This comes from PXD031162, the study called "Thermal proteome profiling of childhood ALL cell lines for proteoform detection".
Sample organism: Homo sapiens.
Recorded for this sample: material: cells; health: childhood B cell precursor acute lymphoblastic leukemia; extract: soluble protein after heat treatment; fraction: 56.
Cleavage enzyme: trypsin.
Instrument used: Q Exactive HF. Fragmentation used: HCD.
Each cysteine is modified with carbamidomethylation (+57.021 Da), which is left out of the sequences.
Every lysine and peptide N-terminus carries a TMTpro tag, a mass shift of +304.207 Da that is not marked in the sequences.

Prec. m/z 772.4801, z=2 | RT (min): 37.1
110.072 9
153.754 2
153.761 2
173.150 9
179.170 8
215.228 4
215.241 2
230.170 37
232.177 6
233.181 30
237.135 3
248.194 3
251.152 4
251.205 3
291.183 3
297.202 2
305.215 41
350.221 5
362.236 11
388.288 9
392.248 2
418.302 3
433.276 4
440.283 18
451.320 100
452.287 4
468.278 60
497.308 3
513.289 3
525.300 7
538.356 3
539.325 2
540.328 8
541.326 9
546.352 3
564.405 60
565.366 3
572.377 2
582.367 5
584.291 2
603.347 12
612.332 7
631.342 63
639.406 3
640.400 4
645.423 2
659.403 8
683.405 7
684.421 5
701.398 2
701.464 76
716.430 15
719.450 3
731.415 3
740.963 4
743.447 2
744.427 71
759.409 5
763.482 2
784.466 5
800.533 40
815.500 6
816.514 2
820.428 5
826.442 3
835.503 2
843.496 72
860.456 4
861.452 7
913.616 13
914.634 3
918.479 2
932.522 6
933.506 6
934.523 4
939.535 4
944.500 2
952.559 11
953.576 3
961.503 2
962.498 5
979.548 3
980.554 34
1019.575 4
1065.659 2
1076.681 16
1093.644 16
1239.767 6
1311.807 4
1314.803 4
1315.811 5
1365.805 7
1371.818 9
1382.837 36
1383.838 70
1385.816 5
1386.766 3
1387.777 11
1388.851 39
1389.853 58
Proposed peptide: YYIVHLK (prob. 99%)
Precursor error: +2.4 ppm | Explained intensity: 56% | Backbone bonds with an ion: 6 of 6 | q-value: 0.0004 | Precursor neutral mass: 1542.946 Da
Annotated peaks: 451.320: y1, 564.405: y2, 701.464: y3, 800.533: y4, 913.616: y5, 1076.681: y6, 468.278: b1, 631.342: b2, 744.427: b3, 843.496: b4, 980.554: b5, 1093.644: b6, 440.283: a1, 603.347: a2, 716.430: a3, 815.500: a4, 952.559: a5, 763.482: p-H2O++, 237.135: int. VH, 251.152: int. HL, 350.221: int. IVH, 110.072: immonium H, 305.215: intact tag